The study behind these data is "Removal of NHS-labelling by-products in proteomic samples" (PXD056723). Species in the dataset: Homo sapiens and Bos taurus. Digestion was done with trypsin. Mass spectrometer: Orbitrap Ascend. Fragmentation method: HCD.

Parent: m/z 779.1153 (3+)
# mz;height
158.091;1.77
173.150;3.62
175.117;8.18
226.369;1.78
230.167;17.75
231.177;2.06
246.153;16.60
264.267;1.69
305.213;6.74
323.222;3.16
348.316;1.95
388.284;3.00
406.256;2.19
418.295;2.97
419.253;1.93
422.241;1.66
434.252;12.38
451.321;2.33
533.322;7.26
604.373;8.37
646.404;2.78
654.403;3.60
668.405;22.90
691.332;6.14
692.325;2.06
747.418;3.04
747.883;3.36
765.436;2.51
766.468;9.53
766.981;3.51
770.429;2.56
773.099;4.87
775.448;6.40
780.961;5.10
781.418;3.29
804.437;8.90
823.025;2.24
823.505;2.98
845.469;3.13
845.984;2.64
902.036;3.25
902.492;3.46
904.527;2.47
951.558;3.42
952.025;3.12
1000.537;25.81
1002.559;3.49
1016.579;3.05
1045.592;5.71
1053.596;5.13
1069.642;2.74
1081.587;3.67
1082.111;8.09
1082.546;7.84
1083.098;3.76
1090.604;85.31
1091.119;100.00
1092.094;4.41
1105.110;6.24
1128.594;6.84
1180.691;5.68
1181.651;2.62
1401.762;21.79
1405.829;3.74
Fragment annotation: 175.117 y1, 246.153 y2, 691.332 y6, 804.437 y7, 1000.537 y9, 1128.594 y10, 780.961 y11++, 845.469 y12++, 902.036 y13++, 951.558 y14++, 434.252 b1, 533.322 b2, 646.404 b3, 775.448 b4, 604.373 b5++, 668.405 b6++, 766.468 b8++, 823.025 b9++, 1045.592 b13++, 158.091 y1-NH3, 406.256 a1, 773.099 precursor-H2O+++, 305.213 cleaved tag
Ranked matches:
- (+304.21)-EVLEK(+304.21)QPVLSQTEAR, probability 99%
Modifications: a TMTpro tag on the N-terminus and a TMTpro tag on K5; Mass error: -7.0 ppm; Share of listed intensity explained: 34%; Bonds covered: 10 of 14